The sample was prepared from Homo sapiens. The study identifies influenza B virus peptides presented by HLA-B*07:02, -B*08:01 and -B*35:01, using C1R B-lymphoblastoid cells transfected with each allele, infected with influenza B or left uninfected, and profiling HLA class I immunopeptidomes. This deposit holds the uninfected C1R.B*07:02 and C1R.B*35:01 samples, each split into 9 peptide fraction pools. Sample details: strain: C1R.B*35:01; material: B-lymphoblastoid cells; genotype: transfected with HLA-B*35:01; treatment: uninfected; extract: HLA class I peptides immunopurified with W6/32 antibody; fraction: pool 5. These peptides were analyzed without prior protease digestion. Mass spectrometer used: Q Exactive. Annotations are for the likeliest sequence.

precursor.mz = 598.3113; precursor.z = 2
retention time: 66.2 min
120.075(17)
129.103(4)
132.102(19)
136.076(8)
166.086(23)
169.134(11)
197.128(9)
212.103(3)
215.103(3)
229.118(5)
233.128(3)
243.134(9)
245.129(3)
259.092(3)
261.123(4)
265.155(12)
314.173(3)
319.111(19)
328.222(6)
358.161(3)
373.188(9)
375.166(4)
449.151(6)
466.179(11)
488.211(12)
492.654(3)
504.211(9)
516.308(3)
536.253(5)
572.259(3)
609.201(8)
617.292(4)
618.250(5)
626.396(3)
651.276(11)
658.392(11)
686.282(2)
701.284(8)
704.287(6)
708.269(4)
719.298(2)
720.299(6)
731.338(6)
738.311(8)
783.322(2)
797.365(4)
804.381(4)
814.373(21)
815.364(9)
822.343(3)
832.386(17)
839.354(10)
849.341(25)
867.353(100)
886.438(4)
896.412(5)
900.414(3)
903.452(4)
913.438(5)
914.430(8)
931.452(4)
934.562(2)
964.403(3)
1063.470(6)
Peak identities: 166.09 y1 +F | 265.16 y2 +V | 617.29 b5 | 731.34 b6 +N | 832.39 b7 +T | 931.45 b8 +V | 814.37 b7-H2O | 815.36 b7-NH3 | 913.44 b8-H2O | 914.43 b8-NH3 | 903.45 a8 | 375.17 int. PNY | 504.21 int. PNYE | 618.25 int. PNYEN | 719.30 int. PNYENT | 136.08 immonium Y
Assignment: LPNYENTVVF
Match probability: 90%
Calculated monoisotopic mass: 1194.5921 Da
Precursor error: +13.3 ppm
Bond coverage: 5 of 9
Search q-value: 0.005
Source protein: Polyamine-transporting ATPase 13A2 (ATP13A2, Q9NQ11)
Protein's organism: Homo sapiens
Probable co-eluting peptide: YPFQDSEPVL, charge 2, m/z 597.79; its peaks: 132.10 y1 | 261.12 b2 | 328.22 y3 | 536.25 b4 | 651.28 b5 | 738.31 b6 | 867.35 b7 | 964.40 b8 | 1063.47 b9